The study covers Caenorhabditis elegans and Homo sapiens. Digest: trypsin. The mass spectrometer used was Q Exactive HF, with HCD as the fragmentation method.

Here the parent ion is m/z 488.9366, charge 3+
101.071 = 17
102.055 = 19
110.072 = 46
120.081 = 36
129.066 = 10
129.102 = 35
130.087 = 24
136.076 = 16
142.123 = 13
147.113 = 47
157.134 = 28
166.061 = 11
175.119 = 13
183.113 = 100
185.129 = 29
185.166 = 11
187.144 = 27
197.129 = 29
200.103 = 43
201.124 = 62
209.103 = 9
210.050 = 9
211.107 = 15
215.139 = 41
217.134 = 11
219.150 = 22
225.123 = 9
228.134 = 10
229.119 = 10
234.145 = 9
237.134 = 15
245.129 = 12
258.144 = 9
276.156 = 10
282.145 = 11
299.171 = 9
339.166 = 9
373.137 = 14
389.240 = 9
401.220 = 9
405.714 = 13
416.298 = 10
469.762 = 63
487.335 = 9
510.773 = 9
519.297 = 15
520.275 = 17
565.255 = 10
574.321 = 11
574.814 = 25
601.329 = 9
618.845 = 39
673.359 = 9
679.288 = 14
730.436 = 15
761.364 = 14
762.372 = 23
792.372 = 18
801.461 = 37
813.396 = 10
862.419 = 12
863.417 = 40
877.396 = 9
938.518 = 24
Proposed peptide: EVAQVHAENAIRK
Estimated probability: 0.99
Close rivals: none
Formula: C62H105N21O20
Calculated mass: 1463.7845 Da
Mass error: +2.4 ppm
Protein match: Charged multivesicular body protein 1b (did-2, Q9TXI3)
Residues: 52-64
Taxon: Caenorhabditis elegans
Observed mass: 1463.788 Da
Residues whose order the peaks leave open: E1-V2, A3-Q4, A7-N9, I11-R12
Identified fragments:
147.113	y1
416.298	y3
487.335	y4
801.461	y7
938.518	y8
469.762	y8 2+
519.297	y9 2+
618.845	y11 2+
229.119	b2
129.102	y1-H2O
130.087	y1-NH3
574.321	y10-H2O 2+
574.814	y10-NH3 2+
211.107	b2-H2O
282.145	b3-H2O
102.055	a1
201.124	a2
299.171	internal VAQ
101.071	Q immonium
110.072	H immonium